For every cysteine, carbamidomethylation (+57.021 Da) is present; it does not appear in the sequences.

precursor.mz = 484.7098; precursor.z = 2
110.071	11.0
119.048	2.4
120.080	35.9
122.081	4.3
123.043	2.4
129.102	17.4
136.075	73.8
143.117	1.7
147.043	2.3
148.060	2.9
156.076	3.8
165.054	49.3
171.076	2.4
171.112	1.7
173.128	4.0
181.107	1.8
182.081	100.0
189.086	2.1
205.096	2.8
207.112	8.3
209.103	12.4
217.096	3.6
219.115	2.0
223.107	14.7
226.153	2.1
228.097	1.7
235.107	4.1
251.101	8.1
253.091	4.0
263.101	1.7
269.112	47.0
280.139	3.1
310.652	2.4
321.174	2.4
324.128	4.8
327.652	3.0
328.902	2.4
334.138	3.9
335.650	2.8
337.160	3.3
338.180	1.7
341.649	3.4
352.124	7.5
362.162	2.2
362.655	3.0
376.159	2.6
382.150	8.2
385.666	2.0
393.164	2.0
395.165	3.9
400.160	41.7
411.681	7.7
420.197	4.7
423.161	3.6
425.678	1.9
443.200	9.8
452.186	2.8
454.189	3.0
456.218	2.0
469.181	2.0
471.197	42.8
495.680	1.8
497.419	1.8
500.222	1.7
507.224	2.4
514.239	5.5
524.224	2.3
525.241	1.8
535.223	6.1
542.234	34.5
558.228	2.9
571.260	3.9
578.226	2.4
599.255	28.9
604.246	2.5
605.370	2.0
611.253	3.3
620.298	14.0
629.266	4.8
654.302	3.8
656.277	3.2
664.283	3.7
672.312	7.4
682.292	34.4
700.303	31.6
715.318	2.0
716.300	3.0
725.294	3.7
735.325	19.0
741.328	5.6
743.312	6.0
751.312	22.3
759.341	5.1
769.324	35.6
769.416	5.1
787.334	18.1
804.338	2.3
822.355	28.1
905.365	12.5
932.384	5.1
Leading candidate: FDHAAGTSY (firm, 99%)
Calculated mass: 967.4036 Da; Precursor error: +1.5 ppm; Explained intensity: 63%; Bond coverage: 7 of 8; Observed mass: 967.405 Da; Stretches of unproven order: F1-D2
Fragment matches: y(1) at 182.081, y(2) at 269.112, b(2) at 263.101, b(3) at 400.160, b(4) at 471.197, b(5) at 542.234, b(6) at 599.255, b(7) at 700.303, b(8) at 787.334, y(2)-18 at 251.101, b(3)-18 at 382.150, b(5)-18 at 524.224, b(7)-18 at 682.292, b(7)-18^2 at 341.649, b(8)-18 at 769.324, a(2) at 235.107, a(4) at 443.200, a(5) at 514.239, a(6) at 571.260, a(7) at 672.312, a(8) at 759.341, TS-18 internal at 171.076, HA-28 internal at 181.107, TS internal at 189.086, HA internal at 209.103, DH internal at 253.091, HAA internal at 280.139, DHA internal at 324.128, HAAG internal at 337.160, DHAA internal at 395.165, immonium H at 110.071, immonium F at 120.080, immonium Y at 136.075

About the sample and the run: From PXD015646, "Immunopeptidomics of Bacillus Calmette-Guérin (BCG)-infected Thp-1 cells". Experimental condition: organism: Homo sapiens infected with Mycobacterium bovis BCG; strain: THP-1; material: macrophage-like cells (PMA-differentiated); treatment: infection with BCG-GFP; extract: HLA class I-bound peptides (W6/32 immunoprecipitation); fraction: pooled odd HPLC fractions. These peptides were analyzed without prior protease digestion. Measurements were performed with Orbitrap Fusion Lumos as the instrument.